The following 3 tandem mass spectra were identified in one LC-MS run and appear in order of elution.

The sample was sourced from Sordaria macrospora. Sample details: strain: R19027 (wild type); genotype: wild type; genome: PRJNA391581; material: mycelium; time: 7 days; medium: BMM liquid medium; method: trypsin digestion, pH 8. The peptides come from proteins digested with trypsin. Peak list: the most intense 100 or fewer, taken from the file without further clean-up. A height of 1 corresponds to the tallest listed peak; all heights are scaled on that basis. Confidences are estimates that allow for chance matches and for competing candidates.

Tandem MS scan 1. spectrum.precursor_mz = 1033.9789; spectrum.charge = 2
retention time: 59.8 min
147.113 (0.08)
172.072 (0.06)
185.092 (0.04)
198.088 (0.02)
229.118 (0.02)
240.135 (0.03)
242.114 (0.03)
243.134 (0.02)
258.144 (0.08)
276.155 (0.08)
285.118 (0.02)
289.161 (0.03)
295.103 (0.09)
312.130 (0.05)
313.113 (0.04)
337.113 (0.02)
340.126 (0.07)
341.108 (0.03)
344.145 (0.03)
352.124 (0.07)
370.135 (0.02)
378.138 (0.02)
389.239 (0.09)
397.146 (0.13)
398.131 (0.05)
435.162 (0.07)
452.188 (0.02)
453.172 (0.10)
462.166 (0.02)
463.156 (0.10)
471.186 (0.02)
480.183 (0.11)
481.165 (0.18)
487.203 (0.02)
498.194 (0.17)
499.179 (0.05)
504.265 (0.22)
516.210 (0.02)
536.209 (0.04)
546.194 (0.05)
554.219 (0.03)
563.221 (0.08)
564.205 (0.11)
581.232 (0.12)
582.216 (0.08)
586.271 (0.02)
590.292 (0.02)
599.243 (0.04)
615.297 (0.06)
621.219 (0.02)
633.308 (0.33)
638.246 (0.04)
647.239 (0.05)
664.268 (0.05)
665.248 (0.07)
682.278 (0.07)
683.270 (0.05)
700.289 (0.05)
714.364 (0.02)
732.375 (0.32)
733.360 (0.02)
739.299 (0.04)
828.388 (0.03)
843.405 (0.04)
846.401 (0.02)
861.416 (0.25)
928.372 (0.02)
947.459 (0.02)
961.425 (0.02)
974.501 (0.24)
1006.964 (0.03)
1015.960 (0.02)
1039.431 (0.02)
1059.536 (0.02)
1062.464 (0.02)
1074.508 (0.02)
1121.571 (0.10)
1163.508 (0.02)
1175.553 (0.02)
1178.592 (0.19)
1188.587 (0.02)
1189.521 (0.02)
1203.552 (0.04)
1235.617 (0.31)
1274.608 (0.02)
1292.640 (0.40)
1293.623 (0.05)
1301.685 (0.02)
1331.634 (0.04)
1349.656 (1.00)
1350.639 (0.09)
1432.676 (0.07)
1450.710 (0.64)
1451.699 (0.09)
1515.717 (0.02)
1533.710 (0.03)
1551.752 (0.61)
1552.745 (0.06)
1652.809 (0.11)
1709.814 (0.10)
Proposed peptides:
  EGGNGTTTGGGGFLEVEDLEK (prob. 99%)
Mass error: -0.4 ppm
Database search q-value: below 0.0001
Labelled peaks: y1 at 147.113 | int. GN at 172.072 | int. EV at 229.118 | int. LE at 243.134 | y2-18 at 258.144 | y2 at 276.155 | b4-18 at 340.126 | b4-17 at 341.108 | int. VED at 344.145 | y3 at 389.239 | b5-18 at 397.146 | b5-17 at 398.131 | int. EDLE at 487.203 | b6-18 at 498.194 | b6-17 at 499.179 | y4 at 504.265 | b6 at 516.210 | b7-18 at 599.243 | y5-18 at 615.297 | y5 at 633.308 | b8-18 at 700.289 | y6-18 at 714.364 | y6 at 732.375 | y7-18 at 843.405 | y17-18(2+) at 846.401 | y7 at 861.416 | b12-18 at 928.372 | y8 at 974.501 | y9 at 1121.571 | y10 at 1178.592 | b14-17 at 1189.521 | y11 at 1235.617 | y12 at 1292.640 | y13-18 at 1331.634 | y13 at 1349.656 | y14 at 1450.710 | y15 at 1551.752 | y15+i at 1552.745 | y16 at 1652.809 | y17 at 1709.814

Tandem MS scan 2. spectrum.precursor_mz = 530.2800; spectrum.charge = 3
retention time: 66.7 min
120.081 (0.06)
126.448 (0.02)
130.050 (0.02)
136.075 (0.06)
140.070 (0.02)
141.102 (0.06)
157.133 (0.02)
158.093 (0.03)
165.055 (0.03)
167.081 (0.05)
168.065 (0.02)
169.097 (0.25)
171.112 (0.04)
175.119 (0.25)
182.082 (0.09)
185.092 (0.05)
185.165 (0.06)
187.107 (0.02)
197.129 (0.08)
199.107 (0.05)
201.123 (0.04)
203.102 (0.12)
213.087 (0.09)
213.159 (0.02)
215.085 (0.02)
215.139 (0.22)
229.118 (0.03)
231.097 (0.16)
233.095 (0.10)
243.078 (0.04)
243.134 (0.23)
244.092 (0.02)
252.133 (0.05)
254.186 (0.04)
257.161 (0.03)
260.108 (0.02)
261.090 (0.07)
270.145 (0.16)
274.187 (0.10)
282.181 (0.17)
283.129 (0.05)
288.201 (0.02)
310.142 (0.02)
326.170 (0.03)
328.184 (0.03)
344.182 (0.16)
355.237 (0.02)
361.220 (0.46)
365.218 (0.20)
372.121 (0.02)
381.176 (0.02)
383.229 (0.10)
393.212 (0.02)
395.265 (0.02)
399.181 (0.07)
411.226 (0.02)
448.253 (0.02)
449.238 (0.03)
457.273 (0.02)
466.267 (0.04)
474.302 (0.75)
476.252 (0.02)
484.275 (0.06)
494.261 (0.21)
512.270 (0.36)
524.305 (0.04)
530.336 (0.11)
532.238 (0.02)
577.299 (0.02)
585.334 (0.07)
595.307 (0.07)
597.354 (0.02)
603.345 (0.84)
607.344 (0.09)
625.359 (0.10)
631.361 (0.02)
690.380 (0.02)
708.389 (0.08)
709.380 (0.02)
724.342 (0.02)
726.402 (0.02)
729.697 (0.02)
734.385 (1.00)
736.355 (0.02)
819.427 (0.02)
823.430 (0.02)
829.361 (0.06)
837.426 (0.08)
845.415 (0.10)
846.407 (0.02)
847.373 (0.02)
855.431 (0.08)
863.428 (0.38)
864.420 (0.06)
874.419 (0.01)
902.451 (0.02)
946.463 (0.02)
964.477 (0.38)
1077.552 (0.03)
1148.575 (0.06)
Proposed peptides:
  IETPAITEMELSVR (prob. 99%)
Mass error: +0.2 ppm
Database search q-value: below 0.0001
Labelled peaks: int. PA-28 at 141.102 | y1-17 at 158.093 | int. PA at 169.097 | int. TP-28 at 171.112 | y1 at 175.119 | int. SV at 187.107 | int. TP at 199.107 | int. LS at 201.123 | int. ET-28 at 203.102 | int. ET-18 at 213.087 | a2 at 215.139 | int. ET at 231.097 | int. EM-28 at 233.095 | int. EM-18 at 243.078 | b2 at 243.134 | int. TPA-18 at 252.133 | y2-17 at 257.161 | int. EM at 261.090 | int. TPA at 270.145 | y2 at 274.187 | int. PAI at 282.181 | b3-18 at 326.170 | b3 at 344.182 | y3 at 361.220 | int. TPAI at 383.229 | y4-17 at 457.273 | y4 at 474.302 | a5 at 484.275 | b5-18 at 494.261 | b5 at 512.270 | y5-18 at 585.334 | y5 at 603.345 | b6-18 at 607.344 | b6 at 625.359 | b7-18 at 708.389 | b7 at 726.402 | y6 at 734.385 | y7-18 at 845.415 | y7-17 at 846.407 | y7 at 863.428 | y8-18 at 946.463 | y8 at 964.477 | y9 at 1077.552

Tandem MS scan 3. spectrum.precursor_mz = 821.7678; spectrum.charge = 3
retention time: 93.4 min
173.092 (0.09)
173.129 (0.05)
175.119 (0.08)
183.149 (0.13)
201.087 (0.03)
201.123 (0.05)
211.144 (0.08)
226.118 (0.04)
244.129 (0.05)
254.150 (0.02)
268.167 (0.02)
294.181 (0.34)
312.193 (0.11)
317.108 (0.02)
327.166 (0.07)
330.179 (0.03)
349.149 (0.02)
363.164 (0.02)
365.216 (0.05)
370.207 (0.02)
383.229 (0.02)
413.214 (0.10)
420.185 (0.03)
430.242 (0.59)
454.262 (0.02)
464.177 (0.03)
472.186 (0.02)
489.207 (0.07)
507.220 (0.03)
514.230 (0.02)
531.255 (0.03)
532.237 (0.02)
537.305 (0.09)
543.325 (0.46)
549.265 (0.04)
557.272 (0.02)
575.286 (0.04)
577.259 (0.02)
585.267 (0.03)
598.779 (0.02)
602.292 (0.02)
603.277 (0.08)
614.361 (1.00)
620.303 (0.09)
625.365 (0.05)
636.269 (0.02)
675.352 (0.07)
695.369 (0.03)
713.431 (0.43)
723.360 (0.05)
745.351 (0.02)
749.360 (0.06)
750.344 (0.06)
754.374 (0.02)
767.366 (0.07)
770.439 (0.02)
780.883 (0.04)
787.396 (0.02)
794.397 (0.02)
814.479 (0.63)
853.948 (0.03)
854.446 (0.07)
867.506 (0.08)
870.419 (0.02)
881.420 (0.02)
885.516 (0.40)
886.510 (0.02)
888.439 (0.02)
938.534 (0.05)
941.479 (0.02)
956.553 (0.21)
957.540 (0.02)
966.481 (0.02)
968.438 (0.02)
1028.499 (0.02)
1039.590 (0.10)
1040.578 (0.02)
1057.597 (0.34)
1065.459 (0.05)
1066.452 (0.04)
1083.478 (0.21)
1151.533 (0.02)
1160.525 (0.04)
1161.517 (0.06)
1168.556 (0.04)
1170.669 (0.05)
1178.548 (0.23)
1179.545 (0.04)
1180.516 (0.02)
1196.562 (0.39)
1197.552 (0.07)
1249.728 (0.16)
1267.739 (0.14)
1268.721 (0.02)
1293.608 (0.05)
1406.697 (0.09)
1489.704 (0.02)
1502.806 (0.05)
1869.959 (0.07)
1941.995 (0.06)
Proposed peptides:
  LSFSNAFGGSDLPITAATVALPASR (prob. 99%)
Mass error: +0.4 ppm
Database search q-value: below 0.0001
Labelled peaks: int. TA at 173.092 | a2 at 173.129 | y1 at 175.119 | int. LP-28 at 183.149 | b2 at 201.123 | int. LP at 211.144 | int. TAA-18 at 226.118 | int. TAA at 244.129 | int. PIT-18 at 294.181 | int. PIT at 312.193 | int. GGSD at 317.108 | b3-18 at 330.179 | int. FSN at 349.149 | int. PITA at 383.229 | y4-17 at 413.214 | int. FSNA at 420.185 | y4 at 430.242 | b5-18 at 531.255 | b5-17 at 532.237 | y5 at 543.325 | b5 at 549.265 | b6-18 at 602.292 | b6-17 at 603.277 | y6 at 614.361 | b6 at 620.303 | y13-18(2+) at 625.365 | y7 at 713.431 | b7-18 at 749.360 | b7-17 at 750.344 | b7 at 767.366 | y8 at 814.479 | y9-18 at 867.506 | b9 at 881.420 | y9 at 885.516 | y10-18 at 938.534 | y10 at 956.553 | b10 at 968.438 | y11-18 at 1039.590 | y11-17 at 1040.578 | y11 at 1057.597 | b11-18 at 1065.459 | b11 at 1083.478 | y12 at 1170.669 | b12-18 at 1178.548 | b12-18+i at 1179.545 | b12 at 1196.562 | y13-18 at 1249.728 | y13 at 1267.739 | b13 at 1293.608 | b14 at 1406.697